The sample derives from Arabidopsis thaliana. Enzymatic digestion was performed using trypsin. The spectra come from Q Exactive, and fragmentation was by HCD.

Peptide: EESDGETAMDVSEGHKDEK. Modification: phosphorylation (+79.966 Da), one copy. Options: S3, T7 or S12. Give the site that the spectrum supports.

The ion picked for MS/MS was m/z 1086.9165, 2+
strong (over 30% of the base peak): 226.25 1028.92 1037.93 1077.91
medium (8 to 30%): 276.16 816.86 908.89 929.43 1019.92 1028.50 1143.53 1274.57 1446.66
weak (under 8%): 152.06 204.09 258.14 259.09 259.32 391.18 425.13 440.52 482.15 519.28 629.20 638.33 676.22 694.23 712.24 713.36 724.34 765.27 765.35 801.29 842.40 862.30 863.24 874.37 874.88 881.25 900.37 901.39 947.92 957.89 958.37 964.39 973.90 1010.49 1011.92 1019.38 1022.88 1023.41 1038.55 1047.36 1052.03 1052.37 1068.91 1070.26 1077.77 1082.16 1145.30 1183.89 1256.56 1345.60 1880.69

With the modification on S3 there is a fit to y15++ at 816.86, y16++ at 874.37 and y13 at 1446.66; with it on T7 there is not. Evidence: y8 at 929.43, y10 at 1143.53 and y11 at 1274.57. Fits S3. Does not fit S12. Result: site S3, EES[+79.9663]DGETAMDVSEGHKDEK.

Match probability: 99%
Peak annotations:
1077.91	parent-H2O++
1037.93	parent-H3PO4++
929.43	y8
1274.57	y11
1143.53	y10
1028.50	y9
276.16	y2
1446.66	y13
816.86	y15++
908.89	y17-H3PO4++
1345.60	y12
713.36	y6
391.18	y3
519.28	y4
874.88	y16++ iso1
957.89	y17++
258.14	y2-H2O
629.20	b6-H3PO4
801.29	b8-H3PO4
1010.49	y9-H2O
842.40	y7
874.37	y16++
259.09	b2
1256.56	y11-H2O
1047.36	b10-H3PO4
881.25	b8-H2O
638.33	y5-H2O